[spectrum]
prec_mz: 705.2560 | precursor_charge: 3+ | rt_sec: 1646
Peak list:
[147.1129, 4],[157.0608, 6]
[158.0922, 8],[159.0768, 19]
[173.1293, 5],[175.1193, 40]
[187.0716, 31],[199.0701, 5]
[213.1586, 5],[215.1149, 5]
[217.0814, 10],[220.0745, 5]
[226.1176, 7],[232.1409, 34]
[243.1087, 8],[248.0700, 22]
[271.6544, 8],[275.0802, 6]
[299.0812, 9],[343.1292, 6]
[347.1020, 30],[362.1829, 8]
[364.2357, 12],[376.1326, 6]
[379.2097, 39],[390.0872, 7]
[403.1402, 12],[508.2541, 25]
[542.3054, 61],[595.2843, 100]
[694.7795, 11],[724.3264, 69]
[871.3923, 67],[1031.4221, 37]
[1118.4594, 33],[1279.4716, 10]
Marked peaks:
  158.0922 y1-NH3
  159.0768 a2
  175.1193 y1
  187.0716 b2
  199.0701 internal ES-H2O
  215.1149 y2-NH3
  217.0814 internal ES
  220.0745 internal C[Carbamidomethyl]S-CO
  232.1409 y2
  243.1087 internal NQ
  248.0700 internal C[Carbamidomethyl]S
  275.0802 internal C[Carbamidomethyl]N
  347.1020 b3
  362.1829 y3-NH3
  379.2097 y3
  403.1402 internal C[Carbamidomethyl]NQ
  508.2541 y4
  595.2843 y5
  694.7795 y11-H2O^2+
  724.3264 y6
  871.3923 y7
  1031.4221 y8
  1118.4594 y9
Likeliest peptide: GEC[Carbamidomethyl]SC[Carbamidomethyl]NQC[Carbamidomethyl]SC[Carbamidomethyl]FESEFGR - confident, 99%
PTMs: carbamidomethylation on C3, carbamidomethylation on C5, carbamidomethylation on C8 and carbamidomethylation on C10
Elemental formula: C81H120N26O33S4
Theoretical neutral mass: 2112.7394 Da
Precursor mass error: +3.2 ppm
Explained intensity: 81%
Source protein: Integrin beta-5 (Itgb5, O70309)
Residues: 526-542
Species: Mus musculus
Residues the ladder does not order: G1-E2, S4-C8

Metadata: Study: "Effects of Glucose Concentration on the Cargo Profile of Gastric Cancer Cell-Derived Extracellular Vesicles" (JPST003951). Sample source (organism): Mus musculus. The proteins underwent trypsin digestion. Mass spectrometer used: Q Exactive.